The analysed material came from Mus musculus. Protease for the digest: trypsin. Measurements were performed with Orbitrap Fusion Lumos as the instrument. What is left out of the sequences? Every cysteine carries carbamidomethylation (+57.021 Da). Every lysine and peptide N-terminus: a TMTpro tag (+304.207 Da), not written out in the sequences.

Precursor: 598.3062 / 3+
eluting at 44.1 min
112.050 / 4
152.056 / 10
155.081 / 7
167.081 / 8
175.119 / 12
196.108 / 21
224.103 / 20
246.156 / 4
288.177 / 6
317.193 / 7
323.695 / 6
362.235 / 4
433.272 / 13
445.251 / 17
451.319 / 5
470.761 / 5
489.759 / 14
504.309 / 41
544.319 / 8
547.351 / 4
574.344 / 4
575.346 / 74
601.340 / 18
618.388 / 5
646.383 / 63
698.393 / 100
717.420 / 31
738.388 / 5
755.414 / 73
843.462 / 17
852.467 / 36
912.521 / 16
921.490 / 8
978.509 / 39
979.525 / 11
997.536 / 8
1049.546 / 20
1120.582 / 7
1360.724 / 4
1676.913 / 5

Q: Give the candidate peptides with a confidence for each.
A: GAAAAAGS(+79.97)PGPGVQAAR (0.99)

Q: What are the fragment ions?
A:
155.081  internal PG
175.119  y1+
246.156  y2+
317.193  y3+
362.235  b1+
433.272  b2+
445.251  y4+
489.759  y11-H3PO4++
504.309  b3+
544.319  y5+
547.351  a4+
575.346  b4+
601.340  y6+
618.388  a5+
646.383  b5+
698.393  y7+
717.420  b6+
738.388  y8-NH3+
755.414  y8+
843.462  b8-H3PO4+
852.467  y9+
921.490  y10-H3PO4+
978.509  y11-H3PO4+
997.536  b10-H3PO4+
1049.546  y12-H3PO4+
1120.582  y13-H3PO4+

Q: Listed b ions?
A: b1, b2, b3, b4, b5 and b6.

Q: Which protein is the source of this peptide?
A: Forkhead box protein D2 (Foxd2, O35392), residues 89 to 105.

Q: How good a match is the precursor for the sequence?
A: The mass error is +0.8 ppm, as the calculated m/z is 598.3057.

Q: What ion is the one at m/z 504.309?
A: m/z 504.309 is labelled b3+, which refers to the first 3 residues (GAA), charge 1+.